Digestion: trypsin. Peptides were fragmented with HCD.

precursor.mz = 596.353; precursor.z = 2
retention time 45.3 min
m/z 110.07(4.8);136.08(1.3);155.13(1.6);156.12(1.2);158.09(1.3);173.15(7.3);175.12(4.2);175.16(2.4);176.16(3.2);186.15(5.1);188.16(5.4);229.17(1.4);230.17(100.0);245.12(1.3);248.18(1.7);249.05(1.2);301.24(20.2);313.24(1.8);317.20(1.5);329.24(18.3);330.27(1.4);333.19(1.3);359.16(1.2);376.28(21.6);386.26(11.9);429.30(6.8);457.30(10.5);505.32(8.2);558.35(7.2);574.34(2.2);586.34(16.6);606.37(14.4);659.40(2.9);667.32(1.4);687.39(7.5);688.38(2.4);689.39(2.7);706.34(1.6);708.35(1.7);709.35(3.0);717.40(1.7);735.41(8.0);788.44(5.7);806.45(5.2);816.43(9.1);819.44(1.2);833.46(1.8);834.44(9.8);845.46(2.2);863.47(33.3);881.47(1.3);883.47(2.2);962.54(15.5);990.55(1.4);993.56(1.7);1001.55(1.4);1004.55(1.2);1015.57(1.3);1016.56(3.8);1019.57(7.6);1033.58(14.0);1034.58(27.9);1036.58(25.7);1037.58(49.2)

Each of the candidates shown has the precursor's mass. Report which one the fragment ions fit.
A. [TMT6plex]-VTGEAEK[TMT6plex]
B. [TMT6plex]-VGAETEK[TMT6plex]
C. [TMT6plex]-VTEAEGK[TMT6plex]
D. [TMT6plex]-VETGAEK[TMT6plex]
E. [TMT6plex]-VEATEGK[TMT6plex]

B, that is, [TMT6plex]-VGAETEK[TMT6plex].

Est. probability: 99%
Identified fragments:
ion	m/z
tag ion	230.17
y6	863.47
y1	376.28
a1	301.24
b1	329.24
b4	586.34
y3	606.37
b2	386.26
b3	457.30
b6	816.43
y2	505.32
y4	735.41
b5	687.39
a4	558.35
a3	429.30
y5-H2O	788.44
y5	806.45
a5	659.40
y6-H2O	845.46
y4-H2O	717.40
internal-GAET	359.16